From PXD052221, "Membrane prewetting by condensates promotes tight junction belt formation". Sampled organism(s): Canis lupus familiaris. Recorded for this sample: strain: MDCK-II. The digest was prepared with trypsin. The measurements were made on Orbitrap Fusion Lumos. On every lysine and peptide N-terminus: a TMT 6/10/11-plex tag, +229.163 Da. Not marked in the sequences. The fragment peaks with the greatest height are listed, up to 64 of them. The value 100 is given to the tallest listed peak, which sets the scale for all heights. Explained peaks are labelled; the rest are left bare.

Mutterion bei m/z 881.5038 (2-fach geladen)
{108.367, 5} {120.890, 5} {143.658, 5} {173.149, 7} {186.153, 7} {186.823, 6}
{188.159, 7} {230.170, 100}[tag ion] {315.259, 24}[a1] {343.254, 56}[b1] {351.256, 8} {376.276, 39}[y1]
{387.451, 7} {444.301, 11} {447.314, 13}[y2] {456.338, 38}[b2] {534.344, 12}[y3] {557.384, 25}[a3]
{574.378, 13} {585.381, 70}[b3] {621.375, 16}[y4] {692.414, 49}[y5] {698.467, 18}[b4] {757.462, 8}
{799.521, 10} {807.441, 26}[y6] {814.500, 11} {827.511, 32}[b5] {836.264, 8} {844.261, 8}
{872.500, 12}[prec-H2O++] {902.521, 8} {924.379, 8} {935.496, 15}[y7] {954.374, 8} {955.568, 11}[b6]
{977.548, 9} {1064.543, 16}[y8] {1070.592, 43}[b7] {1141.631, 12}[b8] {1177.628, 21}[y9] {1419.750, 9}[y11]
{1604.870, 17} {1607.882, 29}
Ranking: {"LLELEQDASSAK": "confident"}
Theoretical neutral mass: 1760.9926 Da
Explained intensity: 76%
Bond coverage: 11 of 11
Measured neutral mass: 1760.993 Da